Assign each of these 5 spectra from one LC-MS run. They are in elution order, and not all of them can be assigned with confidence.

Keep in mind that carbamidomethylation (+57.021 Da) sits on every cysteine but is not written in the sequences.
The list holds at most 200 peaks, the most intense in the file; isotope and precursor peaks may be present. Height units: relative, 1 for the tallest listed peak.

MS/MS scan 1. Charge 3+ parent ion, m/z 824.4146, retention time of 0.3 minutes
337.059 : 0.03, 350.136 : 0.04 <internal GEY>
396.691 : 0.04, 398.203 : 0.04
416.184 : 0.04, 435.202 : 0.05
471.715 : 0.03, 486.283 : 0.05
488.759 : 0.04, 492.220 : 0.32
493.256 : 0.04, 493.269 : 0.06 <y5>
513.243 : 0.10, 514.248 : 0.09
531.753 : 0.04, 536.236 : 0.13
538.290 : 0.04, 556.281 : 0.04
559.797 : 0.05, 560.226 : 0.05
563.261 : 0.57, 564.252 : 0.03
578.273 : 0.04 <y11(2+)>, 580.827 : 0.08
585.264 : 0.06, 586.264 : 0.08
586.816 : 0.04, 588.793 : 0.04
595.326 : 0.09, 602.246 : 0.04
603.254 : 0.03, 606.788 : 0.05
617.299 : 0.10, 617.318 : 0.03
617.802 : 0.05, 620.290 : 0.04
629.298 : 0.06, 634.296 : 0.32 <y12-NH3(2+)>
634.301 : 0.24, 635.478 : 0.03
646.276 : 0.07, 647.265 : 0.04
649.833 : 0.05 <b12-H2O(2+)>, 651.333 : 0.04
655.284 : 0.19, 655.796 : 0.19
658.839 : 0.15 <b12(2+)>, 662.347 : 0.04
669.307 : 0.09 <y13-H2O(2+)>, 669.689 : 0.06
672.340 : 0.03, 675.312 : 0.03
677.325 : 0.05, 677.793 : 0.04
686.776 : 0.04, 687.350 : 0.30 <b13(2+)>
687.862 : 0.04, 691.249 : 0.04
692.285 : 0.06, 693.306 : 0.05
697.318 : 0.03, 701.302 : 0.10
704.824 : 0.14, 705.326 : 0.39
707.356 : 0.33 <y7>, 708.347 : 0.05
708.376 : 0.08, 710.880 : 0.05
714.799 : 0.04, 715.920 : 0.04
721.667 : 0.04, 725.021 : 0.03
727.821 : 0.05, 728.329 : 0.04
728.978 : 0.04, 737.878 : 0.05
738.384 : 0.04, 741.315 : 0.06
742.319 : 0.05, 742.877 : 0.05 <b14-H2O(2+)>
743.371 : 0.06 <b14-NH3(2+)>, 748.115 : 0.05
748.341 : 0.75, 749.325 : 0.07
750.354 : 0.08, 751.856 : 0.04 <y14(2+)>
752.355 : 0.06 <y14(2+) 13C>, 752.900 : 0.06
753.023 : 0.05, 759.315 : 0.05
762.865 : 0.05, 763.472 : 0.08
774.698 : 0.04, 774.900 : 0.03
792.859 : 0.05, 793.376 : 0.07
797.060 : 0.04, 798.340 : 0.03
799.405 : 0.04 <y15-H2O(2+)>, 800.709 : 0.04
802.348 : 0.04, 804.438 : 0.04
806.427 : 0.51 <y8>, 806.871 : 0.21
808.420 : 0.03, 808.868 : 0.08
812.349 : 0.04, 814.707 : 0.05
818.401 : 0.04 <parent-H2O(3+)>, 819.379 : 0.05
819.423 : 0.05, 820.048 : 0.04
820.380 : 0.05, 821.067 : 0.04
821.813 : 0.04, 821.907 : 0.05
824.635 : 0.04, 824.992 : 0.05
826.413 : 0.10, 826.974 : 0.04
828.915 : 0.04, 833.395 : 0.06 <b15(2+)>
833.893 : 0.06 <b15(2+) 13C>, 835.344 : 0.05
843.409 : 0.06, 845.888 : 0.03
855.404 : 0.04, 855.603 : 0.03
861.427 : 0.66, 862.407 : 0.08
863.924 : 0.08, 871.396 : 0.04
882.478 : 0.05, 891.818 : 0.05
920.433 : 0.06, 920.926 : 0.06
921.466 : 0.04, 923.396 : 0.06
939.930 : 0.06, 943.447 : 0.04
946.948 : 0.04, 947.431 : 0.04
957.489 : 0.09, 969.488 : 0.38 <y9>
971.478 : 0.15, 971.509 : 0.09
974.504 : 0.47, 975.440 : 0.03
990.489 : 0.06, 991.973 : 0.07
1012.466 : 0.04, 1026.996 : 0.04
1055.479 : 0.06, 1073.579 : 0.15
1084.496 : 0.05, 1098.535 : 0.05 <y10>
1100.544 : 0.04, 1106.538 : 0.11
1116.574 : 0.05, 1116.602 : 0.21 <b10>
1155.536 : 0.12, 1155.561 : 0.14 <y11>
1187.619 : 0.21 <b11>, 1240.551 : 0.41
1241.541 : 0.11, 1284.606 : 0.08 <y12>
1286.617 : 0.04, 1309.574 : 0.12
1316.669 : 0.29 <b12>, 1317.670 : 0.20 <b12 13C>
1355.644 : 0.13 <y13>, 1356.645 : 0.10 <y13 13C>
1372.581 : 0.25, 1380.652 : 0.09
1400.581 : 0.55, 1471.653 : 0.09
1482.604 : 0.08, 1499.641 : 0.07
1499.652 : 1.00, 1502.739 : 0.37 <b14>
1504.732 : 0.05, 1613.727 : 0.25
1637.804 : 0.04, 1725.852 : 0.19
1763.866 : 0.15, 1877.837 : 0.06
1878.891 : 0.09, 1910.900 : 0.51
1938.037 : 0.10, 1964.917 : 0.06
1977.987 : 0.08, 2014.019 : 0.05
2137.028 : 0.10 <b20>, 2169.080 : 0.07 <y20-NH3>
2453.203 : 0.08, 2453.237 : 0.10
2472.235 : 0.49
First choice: VGEEVKVDLFAEGEYVDVTGTSK (prob. 0.90)
Probable co-eluting peptide: DGSYIKFEDNACVLLNAAGEMR, charge 3, m/z 825.05; its peaks: y3 435.202, b5 536.236, y5 563.261, y7 748.341, y8 861.427, y9 974.504, y10 1073.579, b11 1240.551, b12 1400.581, b13 1499.652, b17 1910.900

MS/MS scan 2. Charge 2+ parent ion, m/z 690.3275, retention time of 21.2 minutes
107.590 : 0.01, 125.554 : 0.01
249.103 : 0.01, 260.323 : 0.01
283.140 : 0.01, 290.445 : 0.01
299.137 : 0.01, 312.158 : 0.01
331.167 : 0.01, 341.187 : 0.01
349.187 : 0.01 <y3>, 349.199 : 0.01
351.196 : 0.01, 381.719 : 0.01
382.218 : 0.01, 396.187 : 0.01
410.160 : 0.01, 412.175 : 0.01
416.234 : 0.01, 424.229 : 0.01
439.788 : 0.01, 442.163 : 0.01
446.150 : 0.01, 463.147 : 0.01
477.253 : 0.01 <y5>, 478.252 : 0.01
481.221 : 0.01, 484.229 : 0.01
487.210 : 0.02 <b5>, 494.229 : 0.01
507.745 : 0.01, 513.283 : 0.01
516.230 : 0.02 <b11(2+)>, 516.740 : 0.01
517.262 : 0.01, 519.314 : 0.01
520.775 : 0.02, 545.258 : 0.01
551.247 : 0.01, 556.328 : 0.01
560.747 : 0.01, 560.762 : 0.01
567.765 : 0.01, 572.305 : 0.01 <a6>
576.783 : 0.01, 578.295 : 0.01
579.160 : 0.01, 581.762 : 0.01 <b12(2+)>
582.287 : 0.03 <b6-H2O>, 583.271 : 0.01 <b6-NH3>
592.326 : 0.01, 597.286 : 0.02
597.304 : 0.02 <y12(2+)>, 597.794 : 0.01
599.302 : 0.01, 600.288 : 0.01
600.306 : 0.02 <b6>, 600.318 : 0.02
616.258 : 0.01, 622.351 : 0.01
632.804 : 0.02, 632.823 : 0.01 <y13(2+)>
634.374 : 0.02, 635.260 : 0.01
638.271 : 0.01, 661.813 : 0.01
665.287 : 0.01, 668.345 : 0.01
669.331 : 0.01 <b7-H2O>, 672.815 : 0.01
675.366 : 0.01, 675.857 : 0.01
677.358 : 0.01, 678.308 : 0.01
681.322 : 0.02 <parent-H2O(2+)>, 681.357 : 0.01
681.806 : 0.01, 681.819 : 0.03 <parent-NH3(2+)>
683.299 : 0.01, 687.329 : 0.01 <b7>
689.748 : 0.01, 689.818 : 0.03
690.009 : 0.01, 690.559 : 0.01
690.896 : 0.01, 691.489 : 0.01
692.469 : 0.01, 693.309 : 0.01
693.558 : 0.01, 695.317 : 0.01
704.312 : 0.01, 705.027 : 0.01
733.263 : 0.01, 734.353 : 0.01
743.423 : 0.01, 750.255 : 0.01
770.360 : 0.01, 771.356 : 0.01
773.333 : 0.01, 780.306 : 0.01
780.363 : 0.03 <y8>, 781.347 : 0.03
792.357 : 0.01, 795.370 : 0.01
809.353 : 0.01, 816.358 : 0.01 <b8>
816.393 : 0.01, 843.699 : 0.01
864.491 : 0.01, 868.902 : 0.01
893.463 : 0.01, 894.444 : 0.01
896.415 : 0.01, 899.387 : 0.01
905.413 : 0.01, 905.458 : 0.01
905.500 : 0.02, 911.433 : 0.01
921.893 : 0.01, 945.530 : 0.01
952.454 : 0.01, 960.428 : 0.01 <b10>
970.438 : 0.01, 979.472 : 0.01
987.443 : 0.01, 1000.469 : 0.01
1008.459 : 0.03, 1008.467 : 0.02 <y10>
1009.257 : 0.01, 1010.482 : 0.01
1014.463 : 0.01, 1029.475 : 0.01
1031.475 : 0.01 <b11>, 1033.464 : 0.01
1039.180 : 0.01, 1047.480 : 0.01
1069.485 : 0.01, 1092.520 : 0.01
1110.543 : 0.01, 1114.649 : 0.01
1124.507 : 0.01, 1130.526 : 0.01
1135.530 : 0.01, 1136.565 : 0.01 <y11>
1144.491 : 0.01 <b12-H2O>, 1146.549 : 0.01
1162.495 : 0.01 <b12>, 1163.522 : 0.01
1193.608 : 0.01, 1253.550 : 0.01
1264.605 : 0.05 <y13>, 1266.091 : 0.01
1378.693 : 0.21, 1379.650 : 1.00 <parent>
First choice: DAGKDISESGAMAK (prob. 0.99)

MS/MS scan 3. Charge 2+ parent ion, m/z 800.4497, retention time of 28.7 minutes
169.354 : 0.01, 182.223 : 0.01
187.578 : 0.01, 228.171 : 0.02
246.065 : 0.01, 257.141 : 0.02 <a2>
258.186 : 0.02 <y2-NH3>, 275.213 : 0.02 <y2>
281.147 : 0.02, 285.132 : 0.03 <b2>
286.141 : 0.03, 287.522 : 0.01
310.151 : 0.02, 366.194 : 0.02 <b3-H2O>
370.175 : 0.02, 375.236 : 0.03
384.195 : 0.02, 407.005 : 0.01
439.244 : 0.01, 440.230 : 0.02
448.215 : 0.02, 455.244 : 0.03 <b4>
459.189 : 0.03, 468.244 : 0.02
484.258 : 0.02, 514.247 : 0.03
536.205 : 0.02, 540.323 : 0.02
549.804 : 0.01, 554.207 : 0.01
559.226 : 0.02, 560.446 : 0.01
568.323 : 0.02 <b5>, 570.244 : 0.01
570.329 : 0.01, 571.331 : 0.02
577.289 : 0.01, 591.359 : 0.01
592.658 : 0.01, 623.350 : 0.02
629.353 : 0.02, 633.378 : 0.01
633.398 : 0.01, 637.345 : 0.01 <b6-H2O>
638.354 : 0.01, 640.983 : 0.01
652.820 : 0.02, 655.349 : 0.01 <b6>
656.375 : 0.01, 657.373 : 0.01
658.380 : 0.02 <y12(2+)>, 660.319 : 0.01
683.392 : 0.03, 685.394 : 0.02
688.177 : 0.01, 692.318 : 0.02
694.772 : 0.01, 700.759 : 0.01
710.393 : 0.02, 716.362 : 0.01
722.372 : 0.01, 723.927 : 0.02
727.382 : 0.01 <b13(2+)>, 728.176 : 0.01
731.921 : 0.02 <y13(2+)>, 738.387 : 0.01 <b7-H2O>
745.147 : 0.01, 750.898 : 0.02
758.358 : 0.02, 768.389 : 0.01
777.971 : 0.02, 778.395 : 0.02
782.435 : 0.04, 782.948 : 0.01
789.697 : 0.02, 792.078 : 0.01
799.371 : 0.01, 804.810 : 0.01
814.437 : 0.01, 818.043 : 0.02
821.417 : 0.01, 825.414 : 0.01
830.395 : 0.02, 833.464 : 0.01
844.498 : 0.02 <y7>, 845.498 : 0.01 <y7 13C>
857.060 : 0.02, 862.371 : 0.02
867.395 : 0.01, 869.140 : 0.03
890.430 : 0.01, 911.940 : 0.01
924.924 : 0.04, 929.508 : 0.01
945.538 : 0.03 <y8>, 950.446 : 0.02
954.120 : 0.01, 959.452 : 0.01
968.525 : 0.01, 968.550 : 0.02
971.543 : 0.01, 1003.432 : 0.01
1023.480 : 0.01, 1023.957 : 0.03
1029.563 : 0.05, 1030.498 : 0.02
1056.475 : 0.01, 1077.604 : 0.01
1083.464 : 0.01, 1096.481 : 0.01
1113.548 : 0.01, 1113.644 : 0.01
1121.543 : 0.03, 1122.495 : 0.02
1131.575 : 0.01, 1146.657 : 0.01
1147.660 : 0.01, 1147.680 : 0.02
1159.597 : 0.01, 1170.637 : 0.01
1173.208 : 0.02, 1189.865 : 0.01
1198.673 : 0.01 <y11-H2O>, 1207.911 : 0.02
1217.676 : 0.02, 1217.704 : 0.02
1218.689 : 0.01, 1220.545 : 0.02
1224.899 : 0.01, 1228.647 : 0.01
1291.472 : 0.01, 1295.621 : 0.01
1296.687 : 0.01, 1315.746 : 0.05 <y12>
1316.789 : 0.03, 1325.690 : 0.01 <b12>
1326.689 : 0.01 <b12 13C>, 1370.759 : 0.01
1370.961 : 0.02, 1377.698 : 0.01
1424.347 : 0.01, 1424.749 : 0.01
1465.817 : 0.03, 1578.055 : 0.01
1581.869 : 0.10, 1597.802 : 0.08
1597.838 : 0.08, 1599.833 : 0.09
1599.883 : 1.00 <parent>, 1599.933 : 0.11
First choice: HFVALSTNVQEVKK (prob. 0.90)

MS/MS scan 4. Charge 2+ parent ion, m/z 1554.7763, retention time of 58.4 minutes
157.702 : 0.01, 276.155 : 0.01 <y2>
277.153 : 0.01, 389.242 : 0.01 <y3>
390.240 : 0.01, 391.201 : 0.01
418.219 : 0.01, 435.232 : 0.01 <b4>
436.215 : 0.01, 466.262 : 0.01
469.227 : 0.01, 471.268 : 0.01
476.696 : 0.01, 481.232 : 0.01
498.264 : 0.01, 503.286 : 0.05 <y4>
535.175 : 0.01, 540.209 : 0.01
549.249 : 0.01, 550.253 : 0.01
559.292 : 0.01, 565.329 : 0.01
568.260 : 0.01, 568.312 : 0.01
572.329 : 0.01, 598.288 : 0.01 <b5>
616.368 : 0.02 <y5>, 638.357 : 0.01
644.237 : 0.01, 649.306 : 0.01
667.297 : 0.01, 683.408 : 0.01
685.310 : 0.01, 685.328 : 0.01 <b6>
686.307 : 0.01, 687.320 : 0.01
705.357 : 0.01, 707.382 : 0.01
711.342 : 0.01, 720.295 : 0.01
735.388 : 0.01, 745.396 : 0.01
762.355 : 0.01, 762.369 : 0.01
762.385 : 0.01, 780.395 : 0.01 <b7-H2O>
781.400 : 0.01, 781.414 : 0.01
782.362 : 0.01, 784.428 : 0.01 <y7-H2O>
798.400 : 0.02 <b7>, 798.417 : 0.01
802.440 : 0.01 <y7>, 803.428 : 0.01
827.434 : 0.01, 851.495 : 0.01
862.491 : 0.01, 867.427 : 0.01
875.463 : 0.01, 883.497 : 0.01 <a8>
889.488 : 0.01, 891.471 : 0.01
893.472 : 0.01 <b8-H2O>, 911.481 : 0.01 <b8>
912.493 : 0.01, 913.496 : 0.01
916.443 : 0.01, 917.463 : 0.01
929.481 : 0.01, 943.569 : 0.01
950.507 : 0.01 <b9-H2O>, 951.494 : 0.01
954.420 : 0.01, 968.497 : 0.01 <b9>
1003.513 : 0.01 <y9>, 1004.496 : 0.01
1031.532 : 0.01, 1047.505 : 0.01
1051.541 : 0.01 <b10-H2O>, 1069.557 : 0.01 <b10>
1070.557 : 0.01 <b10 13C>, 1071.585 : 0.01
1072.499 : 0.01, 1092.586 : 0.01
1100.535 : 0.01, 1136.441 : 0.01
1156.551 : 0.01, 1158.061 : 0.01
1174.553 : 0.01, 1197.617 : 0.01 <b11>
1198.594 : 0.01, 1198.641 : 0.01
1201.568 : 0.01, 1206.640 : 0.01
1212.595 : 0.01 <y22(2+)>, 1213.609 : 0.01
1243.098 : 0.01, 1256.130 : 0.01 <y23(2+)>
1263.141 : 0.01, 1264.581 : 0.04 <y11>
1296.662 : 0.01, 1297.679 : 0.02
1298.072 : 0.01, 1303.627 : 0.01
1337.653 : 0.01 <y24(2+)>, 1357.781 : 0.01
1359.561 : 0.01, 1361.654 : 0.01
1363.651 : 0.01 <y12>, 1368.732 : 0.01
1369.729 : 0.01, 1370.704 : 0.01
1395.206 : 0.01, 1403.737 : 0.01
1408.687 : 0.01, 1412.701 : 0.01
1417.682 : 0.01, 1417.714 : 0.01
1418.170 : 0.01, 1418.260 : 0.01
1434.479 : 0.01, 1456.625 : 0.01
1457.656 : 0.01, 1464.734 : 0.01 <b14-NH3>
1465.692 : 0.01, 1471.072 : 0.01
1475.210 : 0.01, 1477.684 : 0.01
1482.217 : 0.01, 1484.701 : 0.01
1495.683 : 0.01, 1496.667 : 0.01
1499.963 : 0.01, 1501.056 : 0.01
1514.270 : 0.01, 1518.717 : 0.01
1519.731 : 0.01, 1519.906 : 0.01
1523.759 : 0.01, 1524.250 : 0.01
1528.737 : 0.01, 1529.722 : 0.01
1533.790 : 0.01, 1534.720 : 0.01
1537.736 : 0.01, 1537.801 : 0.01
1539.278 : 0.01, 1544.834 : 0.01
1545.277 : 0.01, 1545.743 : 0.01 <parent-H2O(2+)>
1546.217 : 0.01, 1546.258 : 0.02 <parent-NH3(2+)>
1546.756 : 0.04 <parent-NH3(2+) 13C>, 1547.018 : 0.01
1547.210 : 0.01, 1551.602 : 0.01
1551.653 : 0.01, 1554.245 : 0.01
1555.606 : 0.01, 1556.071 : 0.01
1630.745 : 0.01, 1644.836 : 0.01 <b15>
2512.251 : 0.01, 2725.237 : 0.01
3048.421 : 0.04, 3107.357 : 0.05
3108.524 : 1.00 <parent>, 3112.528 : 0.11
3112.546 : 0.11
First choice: SVTFYSILGTQVANYTVNM[Oxidation]NSGEINIEK (prob. 0.60)

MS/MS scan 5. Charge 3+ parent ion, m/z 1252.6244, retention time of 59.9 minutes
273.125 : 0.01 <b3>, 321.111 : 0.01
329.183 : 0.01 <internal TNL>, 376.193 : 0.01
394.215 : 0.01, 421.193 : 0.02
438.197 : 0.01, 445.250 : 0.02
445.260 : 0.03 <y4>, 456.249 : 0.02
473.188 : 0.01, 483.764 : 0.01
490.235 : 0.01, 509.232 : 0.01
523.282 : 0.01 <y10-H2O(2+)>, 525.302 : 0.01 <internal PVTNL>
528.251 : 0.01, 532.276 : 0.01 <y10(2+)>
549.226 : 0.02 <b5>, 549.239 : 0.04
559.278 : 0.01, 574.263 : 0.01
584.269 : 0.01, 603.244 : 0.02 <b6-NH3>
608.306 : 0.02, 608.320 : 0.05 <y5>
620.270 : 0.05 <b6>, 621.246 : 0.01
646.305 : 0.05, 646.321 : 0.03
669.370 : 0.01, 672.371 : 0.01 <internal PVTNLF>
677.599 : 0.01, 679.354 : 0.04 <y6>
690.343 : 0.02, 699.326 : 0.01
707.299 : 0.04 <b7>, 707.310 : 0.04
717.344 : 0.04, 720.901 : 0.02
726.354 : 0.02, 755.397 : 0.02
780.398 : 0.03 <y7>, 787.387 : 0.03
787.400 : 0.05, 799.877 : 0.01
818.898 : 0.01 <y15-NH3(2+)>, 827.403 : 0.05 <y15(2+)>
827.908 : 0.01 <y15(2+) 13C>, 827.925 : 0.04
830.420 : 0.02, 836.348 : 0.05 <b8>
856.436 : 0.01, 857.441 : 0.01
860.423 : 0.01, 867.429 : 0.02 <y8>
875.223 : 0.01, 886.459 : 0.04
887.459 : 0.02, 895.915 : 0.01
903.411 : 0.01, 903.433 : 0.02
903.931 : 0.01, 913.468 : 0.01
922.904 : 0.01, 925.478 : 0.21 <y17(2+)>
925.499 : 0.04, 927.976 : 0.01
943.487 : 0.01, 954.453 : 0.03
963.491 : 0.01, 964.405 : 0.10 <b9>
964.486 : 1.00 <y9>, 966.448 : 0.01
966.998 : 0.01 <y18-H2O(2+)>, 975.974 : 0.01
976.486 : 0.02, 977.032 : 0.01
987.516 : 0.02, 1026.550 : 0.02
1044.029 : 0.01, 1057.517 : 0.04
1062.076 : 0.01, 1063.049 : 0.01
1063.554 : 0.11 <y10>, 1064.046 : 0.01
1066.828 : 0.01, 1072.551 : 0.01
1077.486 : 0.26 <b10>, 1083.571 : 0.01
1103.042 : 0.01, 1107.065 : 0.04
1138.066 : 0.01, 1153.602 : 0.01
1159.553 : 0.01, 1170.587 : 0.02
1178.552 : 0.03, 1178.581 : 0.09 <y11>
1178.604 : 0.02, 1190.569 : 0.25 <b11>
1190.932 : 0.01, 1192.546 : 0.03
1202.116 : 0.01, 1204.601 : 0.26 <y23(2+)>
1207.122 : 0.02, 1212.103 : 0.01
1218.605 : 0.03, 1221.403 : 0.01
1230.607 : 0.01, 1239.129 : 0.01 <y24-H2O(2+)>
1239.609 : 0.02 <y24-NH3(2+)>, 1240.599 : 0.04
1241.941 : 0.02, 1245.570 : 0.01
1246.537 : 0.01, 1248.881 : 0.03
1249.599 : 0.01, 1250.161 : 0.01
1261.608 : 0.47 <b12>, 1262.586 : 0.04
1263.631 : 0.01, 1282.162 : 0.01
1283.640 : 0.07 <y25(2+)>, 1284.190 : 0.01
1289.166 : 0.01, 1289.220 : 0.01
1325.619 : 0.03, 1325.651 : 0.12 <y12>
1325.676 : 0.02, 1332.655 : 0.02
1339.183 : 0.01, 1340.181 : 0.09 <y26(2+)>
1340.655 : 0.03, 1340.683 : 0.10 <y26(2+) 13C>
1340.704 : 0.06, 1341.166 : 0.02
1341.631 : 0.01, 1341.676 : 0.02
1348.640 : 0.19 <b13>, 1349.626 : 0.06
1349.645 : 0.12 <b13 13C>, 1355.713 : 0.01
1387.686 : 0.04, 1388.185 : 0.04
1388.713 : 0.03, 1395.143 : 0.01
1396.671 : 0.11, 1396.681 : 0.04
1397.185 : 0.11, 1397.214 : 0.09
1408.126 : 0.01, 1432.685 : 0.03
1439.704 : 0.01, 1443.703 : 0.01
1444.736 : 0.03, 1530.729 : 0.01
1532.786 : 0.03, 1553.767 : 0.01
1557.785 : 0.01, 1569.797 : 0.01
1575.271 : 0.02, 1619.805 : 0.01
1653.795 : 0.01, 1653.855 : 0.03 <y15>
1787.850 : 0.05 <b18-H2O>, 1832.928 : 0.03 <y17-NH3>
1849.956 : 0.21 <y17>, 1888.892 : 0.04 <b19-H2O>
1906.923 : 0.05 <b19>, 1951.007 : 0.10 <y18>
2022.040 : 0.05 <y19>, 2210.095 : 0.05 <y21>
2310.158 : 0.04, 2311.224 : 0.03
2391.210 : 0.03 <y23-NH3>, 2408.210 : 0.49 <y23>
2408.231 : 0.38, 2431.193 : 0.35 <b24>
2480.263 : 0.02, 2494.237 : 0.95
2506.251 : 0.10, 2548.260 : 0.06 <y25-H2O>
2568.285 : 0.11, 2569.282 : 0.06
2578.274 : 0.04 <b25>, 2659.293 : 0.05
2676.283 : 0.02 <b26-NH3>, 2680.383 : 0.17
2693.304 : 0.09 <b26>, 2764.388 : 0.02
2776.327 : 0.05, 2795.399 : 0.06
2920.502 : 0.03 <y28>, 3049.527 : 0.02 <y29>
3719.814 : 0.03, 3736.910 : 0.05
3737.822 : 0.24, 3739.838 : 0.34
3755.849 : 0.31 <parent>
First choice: NGTFEASEQILASPTSTATPVTNLFDVPSTAYNGVR (prob. 0.99)

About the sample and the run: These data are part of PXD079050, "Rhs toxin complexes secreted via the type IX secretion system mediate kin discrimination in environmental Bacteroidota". This one is from Chryseobacterium nematophagum. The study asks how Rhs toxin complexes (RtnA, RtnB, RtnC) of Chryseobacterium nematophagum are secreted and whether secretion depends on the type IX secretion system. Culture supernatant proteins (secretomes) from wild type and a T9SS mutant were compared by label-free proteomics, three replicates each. The protein sample was treated with trypsin for digestion. The peptides were measured on timsTOF HT.